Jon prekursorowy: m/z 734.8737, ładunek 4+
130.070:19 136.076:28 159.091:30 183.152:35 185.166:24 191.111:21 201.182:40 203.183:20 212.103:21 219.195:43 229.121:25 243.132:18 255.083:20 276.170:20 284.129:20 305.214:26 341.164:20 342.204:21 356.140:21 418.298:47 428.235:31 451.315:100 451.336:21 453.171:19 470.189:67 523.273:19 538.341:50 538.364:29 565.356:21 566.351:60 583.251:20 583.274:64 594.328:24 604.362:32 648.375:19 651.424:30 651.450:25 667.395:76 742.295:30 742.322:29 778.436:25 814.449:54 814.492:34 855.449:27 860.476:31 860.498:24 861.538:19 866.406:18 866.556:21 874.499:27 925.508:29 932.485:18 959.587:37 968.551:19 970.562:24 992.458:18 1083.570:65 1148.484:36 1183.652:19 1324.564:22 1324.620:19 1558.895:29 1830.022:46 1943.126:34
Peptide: NPEEIPWGSAGADIIVESTGVFTDK(+304.21) (confidence 90%)
Precursor error: -3.4 ppm; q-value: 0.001
Peaks accounted for: [(159.091, "imm W"), (212.103, "b2"), (305.214, "intact tag"), (341.164, "internal-PWG"), (342.204, "internal-DII"), (451.315, "y1"), (470.189, "b4"), (566.351, "y2"), (583.274, "b5"), (667.395, "y3"), (814.449, "y4"), (866.406, "b7"), (970.562, "y6"), (992.458, "b9-18"), (1324.564, "b13")]

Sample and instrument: Source species: Arachis hypogaea. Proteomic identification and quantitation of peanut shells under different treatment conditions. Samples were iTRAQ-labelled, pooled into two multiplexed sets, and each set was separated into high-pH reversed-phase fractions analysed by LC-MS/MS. Conditions of this sample: run type: fraction series; material: shell; extract: high-pH reversed-phase peptide fraction; itraq channels: mixed treatment conditions. Proteolytic enzyme: trypsin. Data were collected on TripleTOF 5600.